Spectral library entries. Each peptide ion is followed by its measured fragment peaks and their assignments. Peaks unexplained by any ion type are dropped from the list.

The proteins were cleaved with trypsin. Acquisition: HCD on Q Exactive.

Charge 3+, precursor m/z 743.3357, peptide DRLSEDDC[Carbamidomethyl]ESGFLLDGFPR
120.081;100 [F immonium]
173.129;15 [internal-LS-CO]
175.119;15 [y1]
201.124;16 [internal-LS]
233.165;11 [internal-FL-CO]
255.145;12 [y2-NH3]
261.158;10 [internal-FL]
272.171;17 [y2]
476.262;49 [y4]
591.290;34 [y5]
601.297;10 [b5]
704.374;32 [y6]
716.323;12 [b6]
817.459;20 [y7]
831.345;17 [b7]
1021.548;16 [y9]
1264.472;15 [b11]
Reliability: firm, 99%

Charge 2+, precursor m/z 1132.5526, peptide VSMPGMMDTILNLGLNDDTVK
129.102;46 [y1-H2O]
130.086;24 [y1-NH3]
147.112;51 [y1]
155.081;59 [internal-PG]
187.107;21 [b2]
217.081;19 [internal-DT]
286.121;72 [internal-MPG]
347.230;27 [y3]
417.161;21 [internal-MPGM]
532.188;92 [internal-PGMMD]
691.325;37 [y6]
804.405;23 [y7]
861.432;88 [y8]
973.976;22 [y18++]
974.508;69 [y9]
1088.553;100 [y10]
1201.638;91 [y11]
1314.723;34 [y12]
1415.768;19 [y13]
1530.802;44 [y14]
1661.855;27 [y15]
Reliability: firm, 99%

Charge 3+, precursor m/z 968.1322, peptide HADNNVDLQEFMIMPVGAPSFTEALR
120.081;56 [F immonium]
169.133;20 [internal-PV-CO]
175.119;9 [y1]
197.129;6 [internal-PV]
242.150;6 [internal-LQ]
254.150;19 [internal-PVG]
258.108;14 [internal-QE]
277.119;5 [internal-EF]
279.116;5 [internal-FM]
325.187;14 [internal-PVGA]
328.168;6 [internal-MPV]
357.178;5 [internal-DLQ]
359.240;5 [y3]
440.201;11 [b8++]
504.232;6 [b9++]
560.242;5 [b10-NH3++]
568.753;31 [b10++]
642.286;5 [b11++]
651.284;15 [b6]
766.311;18 [b7]
879.397;14 [b8]
920.481;47 [y8]
991.520;7 [y9]
1007.455;9 [b9]
1048.541;32 [y10]
1136.495;33 [b10]
1147.612;10 [y11]
1244.663;100 [y12]
1283.572;13 [b11]
1375.702;16 [y13]
1414.596;13 [b12]
Reliability: firm, 99%